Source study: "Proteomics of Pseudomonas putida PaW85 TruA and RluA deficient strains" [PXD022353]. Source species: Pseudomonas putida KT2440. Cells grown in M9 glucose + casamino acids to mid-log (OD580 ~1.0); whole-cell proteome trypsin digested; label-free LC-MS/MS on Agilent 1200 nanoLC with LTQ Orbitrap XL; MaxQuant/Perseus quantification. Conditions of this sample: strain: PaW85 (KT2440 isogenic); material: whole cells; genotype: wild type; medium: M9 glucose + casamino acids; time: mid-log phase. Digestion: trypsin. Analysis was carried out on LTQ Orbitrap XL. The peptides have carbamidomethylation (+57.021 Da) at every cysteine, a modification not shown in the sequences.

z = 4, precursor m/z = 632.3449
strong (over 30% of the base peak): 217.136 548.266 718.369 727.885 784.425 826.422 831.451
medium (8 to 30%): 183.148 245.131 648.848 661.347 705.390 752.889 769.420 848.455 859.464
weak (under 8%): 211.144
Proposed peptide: GTPILMKDIREEAIQLGLNEASK (high, 90%)
Modifications: none
Molecular formula: C109H188N30O36S
Monoisotopic mass: 2525.3523 Da
Precursor mass error: -0.7 ppm
Explained intensity: 74%
Fragment ions: 548.266 [y5] | 661.347 [y6 +L] | 718.369 [y7 +G] | 831.451 [y8 +L] | 727.885 [b13^2] | 784.425 [b14^2 +I] | 848.455 [b15^2 +Q] | 183.148 [internal PI-28] | 211.144 [internal PI] | 217.136 [internal LM-28] | 245.131 [internal LM]